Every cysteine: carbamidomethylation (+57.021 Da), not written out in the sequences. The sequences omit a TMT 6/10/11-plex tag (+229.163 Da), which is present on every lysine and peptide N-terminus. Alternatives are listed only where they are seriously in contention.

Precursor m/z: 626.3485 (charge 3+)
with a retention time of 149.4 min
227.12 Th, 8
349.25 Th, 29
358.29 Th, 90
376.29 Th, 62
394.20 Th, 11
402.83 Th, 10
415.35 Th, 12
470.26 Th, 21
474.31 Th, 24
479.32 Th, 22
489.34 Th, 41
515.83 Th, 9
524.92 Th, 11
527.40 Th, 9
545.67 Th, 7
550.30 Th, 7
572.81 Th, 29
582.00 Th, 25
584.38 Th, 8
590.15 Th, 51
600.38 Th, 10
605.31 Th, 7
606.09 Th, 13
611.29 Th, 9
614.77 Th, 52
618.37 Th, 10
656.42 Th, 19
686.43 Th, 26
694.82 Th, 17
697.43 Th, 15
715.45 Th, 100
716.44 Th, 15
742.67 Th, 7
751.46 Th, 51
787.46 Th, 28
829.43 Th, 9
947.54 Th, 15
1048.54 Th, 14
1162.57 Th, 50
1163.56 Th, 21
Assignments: y4 715.45, y1-H2O or y4^2 358.29, y1 376.29, b11^2 751.46, b8 1162.57, y2 489.34, b8-H2O^2 572.81, b5 787.46, b8^2 582.00, b6^2 474.31, b8 iso1 1163.56, b4 656.42, b6 947.54, y4-H2O 697.43, y4 iso1 716.44, b7 1048.54, y5^2 415.35, b5^2 394.20, b7^2 524.92, y3-H2O 600.38, y3 618.37, y8^2 611.29, b7-H2O^2 515.83, y5 829.43, b11-H2O^2 742.67, y7^2 545.67
Top candidate: LEALMCTNPEIK (prob. 99%)
Modified residues: only the fixed ones; Calculated monoisotopic mass: 1876.0204 Da; Explained intensity: 71%; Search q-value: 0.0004; Protein match: Constitutive coactivator of peroxisome proliferator-activated receptor gamma (FAM120B, Q96EK7); Residues: 542-553; Species: Homo sapiens; Order taken from the database: L1-L4

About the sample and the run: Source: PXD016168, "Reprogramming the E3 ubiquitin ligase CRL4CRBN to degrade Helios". Organism: Homo sapiens. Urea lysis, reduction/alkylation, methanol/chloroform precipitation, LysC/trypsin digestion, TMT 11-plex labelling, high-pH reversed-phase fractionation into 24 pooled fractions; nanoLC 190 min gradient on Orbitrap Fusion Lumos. Sample conditions: run type: fraction series; strain: Jurkat; material: cells; health: T-cell acute lymphoblastic leukemia cell line; time: 4 hours; tmt channels: vehicle (DMSO) x3, ALV1 1 µM, ALV2 1 µM; fraction: 2. Proteins were subjected to digestion with trypsin. Fragment spectra were generated by CID and measured on Orbitrap Fusion Lumos. Fragment m/z values are accurate only to about 0.5.